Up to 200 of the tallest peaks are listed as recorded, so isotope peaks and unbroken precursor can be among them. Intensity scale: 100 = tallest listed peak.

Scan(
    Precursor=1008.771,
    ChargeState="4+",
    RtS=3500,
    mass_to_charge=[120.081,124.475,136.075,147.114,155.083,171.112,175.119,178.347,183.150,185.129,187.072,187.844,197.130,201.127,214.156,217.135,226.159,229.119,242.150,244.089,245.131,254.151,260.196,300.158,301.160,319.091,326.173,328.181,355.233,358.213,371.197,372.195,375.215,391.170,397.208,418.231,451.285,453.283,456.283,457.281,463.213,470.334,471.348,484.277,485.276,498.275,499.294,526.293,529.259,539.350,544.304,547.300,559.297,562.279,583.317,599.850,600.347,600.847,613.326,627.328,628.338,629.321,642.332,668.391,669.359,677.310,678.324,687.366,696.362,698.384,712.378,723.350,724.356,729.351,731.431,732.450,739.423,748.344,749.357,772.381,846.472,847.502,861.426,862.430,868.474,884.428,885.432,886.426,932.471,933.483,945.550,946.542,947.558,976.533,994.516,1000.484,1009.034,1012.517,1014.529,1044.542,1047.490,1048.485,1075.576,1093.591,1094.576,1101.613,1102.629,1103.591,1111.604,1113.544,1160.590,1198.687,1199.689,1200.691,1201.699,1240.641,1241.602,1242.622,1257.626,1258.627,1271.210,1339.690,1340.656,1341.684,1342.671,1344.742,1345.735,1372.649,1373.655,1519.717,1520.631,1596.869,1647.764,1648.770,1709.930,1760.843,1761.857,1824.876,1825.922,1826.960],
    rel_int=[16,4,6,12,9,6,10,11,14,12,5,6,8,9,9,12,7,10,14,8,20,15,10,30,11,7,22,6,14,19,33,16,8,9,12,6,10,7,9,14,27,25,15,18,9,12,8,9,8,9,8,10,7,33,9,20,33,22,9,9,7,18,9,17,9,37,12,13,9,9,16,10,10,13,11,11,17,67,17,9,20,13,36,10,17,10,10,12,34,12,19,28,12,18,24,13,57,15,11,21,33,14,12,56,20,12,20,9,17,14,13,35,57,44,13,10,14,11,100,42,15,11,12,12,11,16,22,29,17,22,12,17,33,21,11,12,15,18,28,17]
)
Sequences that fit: {"QIILAEAEGSVPFLVSATSGTTVLGAFDPLDAIADVC[Carbamidomethyl]QR": "98%"}
Mods: carbamidomethylation on C37 | Elemental formula: C178H287N45O59S | Bonds covered: 23 of 38 | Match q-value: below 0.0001 | Protein match: Cysteine sulfinic acid decarboxylase (Csad, Q9DBE0) | Taxon: Mus musculus | Neutral mass: 4031.055 Da | Stretches of unproven order: Q1-I2, L4-A5, G9-S10, P12-T18, S19-V23, G25-A26, C37-Q38
What each peak is:
Imm-F 120.081
int(LG) 171.112
y1+ 175.119
int(LA) 185.129
int(VP) 197.130
a2+ 214.156
int(PF-CO) 217.135
int(LD) 229.119
b2+ 242.150
int(PF) 245.131
int(DPL) 326.173
b3+ 355.233
int(PFL) 358.213
int(PLDA) 397.208
b4-NH3+ 451.285
int(VPFL) 457.281
y3+ 463.213
b5+ 539.350
y4+ 562.279
y11++ 629.321
b6+ 668.391
y5+ 677.310
y12-NH3++ 678.324
b7+ 739.423
y6+ 748.344
y7+ 861.426
y7+ 13C 862.430
b8+ 868.474
y8+ 932.471
b10-H2O+ 994.516
b10+ 1012.517
y9+ 1047.490
y9+ 13C 1048.485
b11-H2O+ 1093.591
b11-NH3+ 1094.576
b11+ 1111.604
y10+ 1160.590
y11+ 1257.626
y11+ 13C 1258.627
y12+ 1372.649
y12+ 13C 1373.655
y13+ 1519.717
y15+ 1647.764
y15+ 13C 1648.770
y16+ 1760.843
y16+ 13C 1761.857
b18+ 1826.960
Further peaks fit a co-eluting peptide: ADIALVELLYHVEELDPGVVDNFPLLK (3+, m/z 1007.87): y1+ 147.114, b2+ 187.072, y2+ 260.196, y4+ 470.334, b5+ 484.277, y7+ 846.472, b10+ 1101.613, y11+ 1198.687

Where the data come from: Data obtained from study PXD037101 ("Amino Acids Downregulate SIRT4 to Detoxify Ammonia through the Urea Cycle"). The sample analysed here came from Mus musculus. The study asks how amino acids regulate ammonia removal and shows that SIRT4 removes lysine carbamylation from ornithine transcarbamylase (OTC K307) to inactivate it. These two runs are carbamyl-lysine-enriched peptide analyses of mouse liver, used to screen for carbamylated proteins. Experimental condition: material: liver; extract: carbamyl-lysine peptide immunoenrichment. Enzymatic digestion was performed using trypsin. Note that the data were acquired on Orbitrap Fusion Lumos with HCD fragmentation.